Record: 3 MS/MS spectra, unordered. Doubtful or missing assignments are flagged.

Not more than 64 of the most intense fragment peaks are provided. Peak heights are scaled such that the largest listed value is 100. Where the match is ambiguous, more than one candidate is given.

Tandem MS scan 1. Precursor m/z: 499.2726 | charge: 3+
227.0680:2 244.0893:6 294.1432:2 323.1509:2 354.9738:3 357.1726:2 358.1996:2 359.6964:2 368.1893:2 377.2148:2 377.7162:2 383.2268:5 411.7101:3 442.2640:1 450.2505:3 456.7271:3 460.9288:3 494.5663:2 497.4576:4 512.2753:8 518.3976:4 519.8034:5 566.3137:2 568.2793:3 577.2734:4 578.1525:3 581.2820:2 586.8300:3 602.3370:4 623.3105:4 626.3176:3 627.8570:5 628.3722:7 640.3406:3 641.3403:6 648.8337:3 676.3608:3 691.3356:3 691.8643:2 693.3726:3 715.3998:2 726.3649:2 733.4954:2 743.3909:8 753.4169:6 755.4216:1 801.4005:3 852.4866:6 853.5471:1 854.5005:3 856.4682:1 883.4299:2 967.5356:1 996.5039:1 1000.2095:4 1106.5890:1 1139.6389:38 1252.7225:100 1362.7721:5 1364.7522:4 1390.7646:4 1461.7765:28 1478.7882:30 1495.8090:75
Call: DQLTK(+58.01)VLQEHVK (confidence 0.75) / anything else (confidence 0.25)
Observed mass: 1494.796 Da
Assignments:
  227.0680 b2-NH3
  244.0893 b2
  357.1726 b3
  377.2148 y6++
  460.9288 y11+++
  512.2753 y4
  519.8034 y8++
  623.3105 y5-NH3
  626.3176 b5-H2O
  640.3406 y5
  726.3649 b6-NH3
  743.3909 b6
  753.4169 y6
  852.4866 y7
  856.4682 b7
  1139.6389 y9
  1252.7225 y10
  1362.7721 y11-H2O
  1495.8090 p

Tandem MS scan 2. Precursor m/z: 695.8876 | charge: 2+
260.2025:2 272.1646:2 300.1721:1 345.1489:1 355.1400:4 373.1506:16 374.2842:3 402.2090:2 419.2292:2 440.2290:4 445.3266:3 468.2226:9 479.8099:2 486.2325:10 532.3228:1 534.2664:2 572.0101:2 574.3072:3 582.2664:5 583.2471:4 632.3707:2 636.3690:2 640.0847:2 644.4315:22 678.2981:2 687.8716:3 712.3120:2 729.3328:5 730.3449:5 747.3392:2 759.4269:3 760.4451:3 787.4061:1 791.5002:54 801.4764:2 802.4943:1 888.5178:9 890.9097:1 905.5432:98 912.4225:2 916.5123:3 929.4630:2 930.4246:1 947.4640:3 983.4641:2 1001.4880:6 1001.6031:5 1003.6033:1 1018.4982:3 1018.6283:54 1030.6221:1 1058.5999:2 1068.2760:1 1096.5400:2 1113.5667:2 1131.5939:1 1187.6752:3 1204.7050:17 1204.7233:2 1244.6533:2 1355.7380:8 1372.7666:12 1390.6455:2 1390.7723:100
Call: EGWLNFK(+72.02)ALLK (confidence 0.90)
Molecular formula: C67H103N15O17
Observed mass: 1389.761 Da
Order not fixed by the main ion series: E1-G2
Assignments:
  300.1721 int. WL
  355.1400 b3-H2O
  373.1506 b3
  419.2292 int. FK(+72.02)A
  468.2226 b4-H2O
  486.2325 b4
  582.2664 b5-H2O
  583.2471 b5-NH3
  644.4315 y5
  729.3328 b6-H2O
  747.3392 b6
  791.5002 y6
  888.5178 y7-NH3
  905.5432 y7
  930.4246 b7-NH3
  947.4640 b7
  1001.6031 y8-NH3
  1018.4982 b8
  1018.6283 y8
  1113.5667 b9-H2O
  1187.6752 y9-NH3
  1204.7050 y9
  1244.6533 b10
  1390.7723 p

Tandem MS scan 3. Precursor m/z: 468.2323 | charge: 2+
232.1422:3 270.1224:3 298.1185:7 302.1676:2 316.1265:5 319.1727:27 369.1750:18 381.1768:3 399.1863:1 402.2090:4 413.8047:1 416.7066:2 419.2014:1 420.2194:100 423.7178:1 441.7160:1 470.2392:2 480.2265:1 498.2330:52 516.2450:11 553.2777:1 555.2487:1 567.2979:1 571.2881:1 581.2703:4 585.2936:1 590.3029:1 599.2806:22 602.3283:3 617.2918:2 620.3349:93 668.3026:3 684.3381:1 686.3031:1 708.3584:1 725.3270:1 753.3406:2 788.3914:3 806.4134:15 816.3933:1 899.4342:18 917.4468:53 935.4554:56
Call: EWK(+72.02)TSGR (confidence 0.90)
Molecular formula: C40H62N12O14
Observed mass: 934.450 Da
Order not fixed by the main ion series: none
Assignments:
  232.1422 y2
  298.1185 b2-H2O
  316.1265 b2
  319.1727 y3
  381.1768 b6++
  402.2090 y4-H2O
  420.2194 y4
  498.2330 b3-H2O
  516.2450 b3
  599.2806 b4-H2O
  602.3283 y5-H2O
  617.2918 b4
  620.3349 y5
  806.4134 y6
  935.4554 p

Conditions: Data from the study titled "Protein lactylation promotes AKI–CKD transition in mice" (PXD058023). The sample comes from Mus musculus. For digestion, trypsin was used. Mass spectrometer: timsTOF Pro. Fragment m/z values are singly charged equivalents where a charge could be assigned, and as recorded otherwise.